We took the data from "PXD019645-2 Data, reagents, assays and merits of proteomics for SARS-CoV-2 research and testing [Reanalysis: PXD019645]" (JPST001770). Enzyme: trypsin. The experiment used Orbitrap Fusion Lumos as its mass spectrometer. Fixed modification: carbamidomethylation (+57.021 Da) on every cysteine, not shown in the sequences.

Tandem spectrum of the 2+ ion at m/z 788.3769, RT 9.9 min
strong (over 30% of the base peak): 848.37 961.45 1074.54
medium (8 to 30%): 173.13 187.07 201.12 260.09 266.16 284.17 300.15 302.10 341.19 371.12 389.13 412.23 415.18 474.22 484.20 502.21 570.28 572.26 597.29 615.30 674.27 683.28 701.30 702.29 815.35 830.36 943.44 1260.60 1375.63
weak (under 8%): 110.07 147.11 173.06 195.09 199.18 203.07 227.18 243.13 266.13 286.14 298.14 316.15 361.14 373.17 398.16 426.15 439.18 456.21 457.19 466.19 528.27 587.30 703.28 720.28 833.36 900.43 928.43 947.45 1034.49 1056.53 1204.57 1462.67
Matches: {"LSDGELLFECAGHK": 0.99}
Mods: only the fixed ones | Chemical formula: C68H106N18O23S | Monoisotopic mass: 1574.7399 Da | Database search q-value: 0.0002 | Observed mass: 1574.739 Da
Ion assignments: Imm-H = 110.07, y1 = 147.11, internal-DG = 173.06, a2 = 173.13, internal-GE = 187.07, internal-GH = 195.09, internal-LL-CO = 199.18, b2 = 201.12, internal-SD = 203.07, internal-LL = 227.18, internal-EL = 243.13, internal-SDG = 260.09, internal-AGH = 266.13, y2-H2O = 266.16, y2 = 284.17, b3-H2O = 298.14, internal-GEL = 300.15, internal-DGE = 302.10, b3 = 316.15, y3 = 341.19, b4 = 373.17, internal-SDGE = 389.13, y4 = 412.23, internal-DGEL = 415.18, internal-CAGH = 426.15, a5 = 474.22, b5-H2O = 484.20, b5 = 502.21, y5 = 572.26, a6 = 587.30, b6-H2O = 597.29, b6 = 615.30, y6 = 701.30, y7-H2O = 830.36, y7 = 848.37, y8-H2O = 943.44, y8 = 961.45, y9-H2O = 1056.53, y9 = 1074.54, y11 = 1260.60, y12 = 1375.63, y13 = 1462.67